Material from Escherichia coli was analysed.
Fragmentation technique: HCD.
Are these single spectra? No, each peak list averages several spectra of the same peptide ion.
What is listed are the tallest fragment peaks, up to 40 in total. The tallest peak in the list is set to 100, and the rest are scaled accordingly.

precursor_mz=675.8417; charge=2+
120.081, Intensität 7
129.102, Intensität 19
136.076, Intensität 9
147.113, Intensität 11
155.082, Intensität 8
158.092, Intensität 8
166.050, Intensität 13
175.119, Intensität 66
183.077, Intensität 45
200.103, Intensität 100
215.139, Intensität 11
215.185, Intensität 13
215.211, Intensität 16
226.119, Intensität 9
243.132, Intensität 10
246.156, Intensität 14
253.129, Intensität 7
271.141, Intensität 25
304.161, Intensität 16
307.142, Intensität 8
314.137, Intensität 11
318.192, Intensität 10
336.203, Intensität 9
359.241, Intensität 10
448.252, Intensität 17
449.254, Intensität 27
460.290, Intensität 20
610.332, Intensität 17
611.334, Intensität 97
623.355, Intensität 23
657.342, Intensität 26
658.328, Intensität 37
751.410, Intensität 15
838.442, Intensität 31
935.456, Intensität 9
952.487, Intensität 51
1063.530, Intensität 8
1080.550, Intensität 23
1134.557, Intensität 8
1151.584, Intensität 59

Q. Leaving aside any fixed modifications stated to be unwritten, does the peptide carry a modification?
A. No, nothing to report.

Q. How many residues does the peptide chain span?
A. 12 residues.

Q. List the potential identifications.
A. AQAQNSQYTLAR (confidence 0.99)

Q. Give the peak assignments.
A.
imm Y: 136.08
y1-NH3: 158.09
y1: 175.12
b2-NH3: 183.08
b2: 200.10
internal TL: 215.14
y2: 246.16
b3-H2O: 253.13
b3: 271.14
y3: 359.24
y4: 460.29
y5: 623.36
y6: 751.41
y7: 838.44
y8-NH3: 935.46
y8: 952.49
y9-NH3: 1063.53
y9: 1080.55
y10-NH3: 1134.56
y10: 1151.58

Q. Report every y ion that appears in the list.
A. y1, y2, y3, y4, y5, y6, y7, y8, y9 and y10.